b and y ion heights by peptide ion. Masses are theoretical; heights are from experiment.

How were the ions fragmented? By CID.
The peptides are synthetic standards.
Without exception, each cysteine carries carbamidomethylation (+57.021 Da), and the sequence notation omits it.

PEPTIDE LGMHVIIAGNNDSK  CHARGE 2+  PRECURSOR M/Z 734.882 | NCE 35
234.145|5 <y2>
349.172|2 <y3>
439.212|13 <b4>
446.757|1 <b9++>
463.215|4 <y4>
538.281|51 <b5>
560.800|2 <b11++>
577.258|5 <y5>
584.309|31 <y11++>
618.314|2 <b12++>
634.279|38 <y6>
649.830|7 <y12++>
651.365|40 <b6>
661.830|2 <b13++>
678.340|5 <y13++>
705.316|47 <y7>
764.449|25 <b7>
818.400|56 <y8>
835.486|28 <b8>
892.507|4 <b9>
931.484|100 <y9>
1006.550|3 <b10>
1030.553|36 <y10>
1120.593|2 <b11>
1167.612|4 <y11>
1235.620|15 <b12>
1322.652|4 <b13>

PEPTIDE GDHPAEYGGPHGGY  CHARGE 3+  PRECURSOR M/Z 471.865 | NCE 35
173.056|1 <b2>
182.081|6 <y1>
265.622|6 <y5++>
294.132|23 <y6++>
296.124|4 <y3>
304.127|11 <b6++>
310.115|3 <b3>
322.643|84 <y7++>
385.659|93 <b7++>
404.175|97 <y8++>
407.167|4 <b4>
414.170|71 <b8++>
433.183|4 <y4>
442.680|48 <b9++>
478.204|4 <b5>
504.215|3 <y10++>
530.236|31 <y5>
552.741|6 <y11++>
559.736|6 <b11++>
587.257|46 <y6>
588.247|20 <b12++>
607.247|59 <b6>
616.758|20 <b13++>
621.270|3 <y12++>
644.279|100 <y7>
770.310|27 <b7>
807.342|14 <y8>
827.332|7 <b8>
884.353|2 <b9>

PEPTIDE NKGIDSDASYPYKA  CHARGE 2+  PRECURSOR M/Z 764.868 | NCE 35
218.150|2 <y2>
243.145|5 <b2>
300.167|5 <b3>
381.213|6 <y3>
401.190|1 <b8++>
413.251|19 <b4>
457.716|3 <y8++>
478.266|61 <y4>
501.232|2 <y9++>
526.238|2 <b10++>
528.278|28 <b5>
558.746|1 <y10++>
574.765|1 <b11++>
615.310|5 <b6>
641.329|21 <y5>
656.296|4 <b12++>
707.846|21 <y13++>
720.344|23 <b13++>
728.361|20 <y6>
730.337|34 <b7>
799.398|33 <y7>
801.374|14 <b8>
888.406|13 <b9>
914.425|8 <y8>
1001.457|58 <y9>
1051.469|100 <b10>
1116.484|72 <y10>
1148.522|3 <b11>
1229.568|12 <y11>
1286.590|85 <y12>
1311.585|31 <b12>

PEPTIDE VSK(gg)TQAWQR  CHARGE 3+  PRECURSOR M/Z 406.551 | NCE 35
175.119|10 <y1>
187.108|9 <b2>
215.126|4 <b3++>
245.132|17 <y3++>
265.650|7 <b4++>
280.651|19 <y4++>
303.178|40 <y2>
329.680|33 <b5++>
344.680|8 <y5++>
365.198|31 <b6++>
395.204|61 <y6++>
429.246|9 <b3>
458.238|13 <b7++>
489.257|94 <y3>
516.273|43 <y7++>
522.267|6 <b8++>
530.293|16 <b4>
560.294|100 <y4>
658.352|8 <b5>
688.353|2 <y5>
729.389|7 <b6>

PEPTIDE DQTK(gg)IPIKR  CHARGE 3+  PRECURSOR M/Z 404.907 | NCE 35
208.653|3 <y3++>
244.093|19 <b2>
257.179|9 <y4++>
313.721|6 <y5++>
345.140|2 <b3>
399.211|18 <b6++>
434.790|25 <y6++>
485.314|100 <y7++>
513.351|7 <y4>
549.343|4 <y8++>

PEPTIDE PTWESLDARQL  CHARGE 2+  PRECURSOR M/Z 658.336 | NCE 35
199.108|9 <b2>
260.160|10 <y2>
385.187|10 <b3>
416.262|31 <y3>
487.299|97 <y4>
514.230|40 <b4>
528.759|24 <b9++>
559.285|28 <y9++>
592.788|10 <b10++>
601.262|21 <b5>
602.326|100 <y5>
609.809|3 <y10++>
714.346|9 <b6>
715.410|41 <y6>
802.442|74 <y7>
829.373|36 <b7>
900.410|3 <b8>
931.484|28 <y8>
1056.511|12 <b9>
1117.564|19 <y9>

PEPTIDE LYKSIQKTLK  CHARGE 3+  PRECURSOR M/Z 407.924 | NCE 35
147.113|4 <y1>
260.197|1 <y2>
277.155|9 <b2>
303.186|1 <b5++>
309.203|2 <y5++>
361.245|7 <y3>
365.745|2 <y6++>
367.216|1 <b6++>
473.308|100 <y8++>
481.787|4 <b8++>
489.340|9 <y4>
492.282|2 <b4>
538.329|12 <b9++>
554.840|84 <y9++>
605.366|2 <b5>
617.398|4 <y5>
733.424|2 <b6>
817.514|7 <y7>
962.567|2 <b8>